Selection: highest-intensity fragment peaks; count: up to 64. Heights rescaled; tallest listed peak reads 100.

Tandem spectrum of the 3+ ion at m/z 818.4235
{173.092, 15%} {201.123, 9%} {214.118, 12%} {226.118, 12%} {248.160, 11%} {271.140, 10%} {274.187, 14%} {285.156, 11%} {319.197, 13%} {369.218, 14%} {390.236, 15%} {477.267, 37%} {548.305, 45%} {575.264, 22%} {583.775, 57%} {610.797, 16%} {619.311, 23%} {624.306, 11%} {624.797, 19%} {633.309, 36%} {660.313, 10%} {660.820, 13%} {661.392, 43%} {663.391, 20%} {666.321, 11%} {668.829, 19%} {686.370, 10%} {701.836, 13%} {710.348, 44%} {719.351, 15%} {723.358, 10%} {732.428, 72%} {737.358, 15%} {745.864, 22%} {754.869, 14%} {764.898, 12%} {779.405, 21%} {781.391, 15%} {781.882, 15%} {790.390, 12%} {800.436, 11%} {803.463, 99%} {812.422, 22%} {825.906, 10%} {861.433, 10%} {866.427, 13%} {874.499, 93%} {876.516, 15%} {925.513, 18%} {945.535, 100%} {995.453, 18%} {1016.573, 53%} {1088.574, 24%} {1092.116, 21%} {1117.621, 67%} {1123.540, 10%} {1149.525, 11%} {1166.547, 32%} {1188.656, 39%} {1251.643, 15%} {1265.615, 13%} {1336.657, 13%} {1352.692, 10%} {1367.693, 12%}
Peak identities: int. AT = 173.092 | int. IS = 201.123 | int. NV = 214.118 | y2 = 248.160 | int. GNV = 271.140 | int. NVA = 285.156 | y3 = 319.197 | y4 = 390.236 | y5 = 477.267 | y6 = 548.305 | b10-NH3²⁺ = 575.264 | b10²⁺ = 583.775 | b11-H2O²⁺ = 624.306 | b11-NH3²⁺ = 624.797 | b11²⁺ = 633.309 | b12-NH3²⁺ = 660.313 | b12-NH3²⁺ 13C = 660.820 | y7 = 661.392 | b5 = 666.321 | b12²⁺ = 668.829 | b13-H2O²⁺ = 710.348 | b13²⁺ = 719.351 | y8 = 732.428 | b14-H2O²⁺ = 745.864 | b14²⁺ = 754.869 | b6 = 779.405 | b15-H2O²⁺ = 781.391 | b15-NH3²⁺ = 781.882 | b15²⁺ = 790.390 | y9 = 803.463 | precursor-H2O³⁺ = 812.422 | b16²⁺ = 825.906 | b17²⁺ = 861.433 | b7 = 866.427 | y10 = 874.499 | y11 = 945.535 | y12 = 1016.573 | y13 = 1117.621 | b10-NH3 = 1149.525 | b10 = 1166.547 | y14 = 1188.656 | b11 = 1265.615 | b12 = 1336.657
Proposed sequence: [Carbamyl]-KVEHEISEGNVATAAAAALASAATK
Confidence: high
Molecular formula: C103H173N31O38; Calculated mass: 2452.2558 Da; Error: -2.9 ppm; Intensity explained: 80%; From protein: SWI/SNF complex subunit SMARCC1 (SMARCC1, Q92922); Protein positions: 856-880; Precursor neutral mass: 2452.249 Da; Order not fixed by the main ion series: K1-E5, E8-N10, T24-K25

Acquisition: The sample was obtained from Homo sapiens. Sample conditions: strain: NB4; material: cells; medium: RPMI-1640; method: label-free nanoLC-MS/MS, Q Exactive, Top10 HCD. Digestion: trypsin. Fragmentation used: HCD.